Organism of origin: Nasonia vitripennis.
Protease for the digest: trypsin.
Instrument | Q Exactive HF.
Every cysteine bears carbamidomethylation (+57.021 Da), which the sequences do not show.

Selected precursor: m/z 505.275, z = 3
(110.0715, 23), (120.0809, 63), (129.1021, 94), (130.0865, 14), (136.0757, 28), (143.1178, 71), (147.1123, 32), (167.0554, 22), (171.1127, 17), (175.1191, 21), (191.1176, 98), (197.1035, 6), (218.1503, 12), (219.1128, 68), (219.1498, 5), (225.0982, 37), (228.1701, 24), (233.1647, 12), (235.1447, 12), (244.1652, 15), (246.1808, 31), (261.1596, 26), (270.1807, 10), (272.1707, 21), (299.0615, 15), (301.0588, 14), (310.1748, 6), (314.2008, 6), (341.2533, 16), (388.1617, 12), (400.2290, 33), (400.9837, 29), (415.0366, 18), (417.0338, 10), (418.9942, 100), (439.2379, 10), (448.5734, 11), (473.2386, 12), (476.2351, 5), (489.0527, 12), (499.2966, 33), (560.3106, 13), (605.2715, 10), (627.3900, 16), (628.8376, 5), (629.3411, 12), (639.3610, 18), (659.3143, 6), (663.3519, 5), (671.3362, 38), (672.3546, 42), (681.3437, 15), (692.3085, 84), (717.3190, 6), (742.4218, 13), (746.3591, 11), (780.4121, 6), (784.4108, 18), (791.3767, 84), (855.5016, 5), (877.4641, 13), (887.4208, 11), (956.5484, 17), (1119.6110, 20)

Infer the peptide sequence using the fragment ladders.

Converting the precursor at m/z 505.275 (3+) to neutral mass gives 1512.803 Da.

y ladder, read from the C-terminal end, beginning with water plus a proton (19.018):
y1 175.1191: +156.1013 = R
y2 272.1707: +97.0516 = P
y3 400.2290: +128.0583 = Q
y4 499.2966: +99.0676 = V
y5 627.3900: +128.0934 = K
y6 742.4218: +115.0318 = D
y7 855.5016: +113.0798 = L/I
y8 956.5484: +101.0468 = T
y9 1119.6110: +163.0626 = Y
Intact peptide (MH+) less the final y ion: 394.20 = an unresolved gap

We read the b series from the N-terminus, starting from a proton (1.007):
b2 171.1127: +170.1054 = perhaps A + V, or G + L/I (order unknown)
b ion 659.3143: +488.2016 = an unresolved gap
b ion 887.4208: +228.1065 = perhaps D + L/I, or E + V, or M + P (order unknown)

Given the precursor mass, the b ion at 171.1127 and the y ion at 1119.6110 break bonds that are 224.09 apart: perhaps H + S (order unknown)

From these steps alone: [gap 170.1054][gap 224.09]YTLDKVQPR. Any L could be I.

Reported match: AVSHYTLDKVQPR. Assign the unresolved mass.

- AV: calculated 170.106, observed 170.1054
- SH: calculated 224.091, observed 224.09
Total: 1512.805 Da calculated, 1512.803 Da from the precursor.

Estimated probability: 0.99
Matched peaks: 143.1178: a2 | 672.3546: y11^2 | 400.2290: y3 | 499.2966: y4 | 136.0757: immonium Y | 110.0715: immonium H | 175.1191: y1 | 272.1707: y2 | 1119.6110: y9 | 956.5484: y8 | 171.1127: b2 | 627.3900: y5 | 560.3106: y9^2 | 742.4218: y6 | 388.1617: internal-SHY | 887.4208: b8 | 448.5734: y11^3 | 314.2008: y5^2 | 659.3143: b6 | 663.3519: y11-18^2 | 628.8376: y10^2 | 855.5016: y7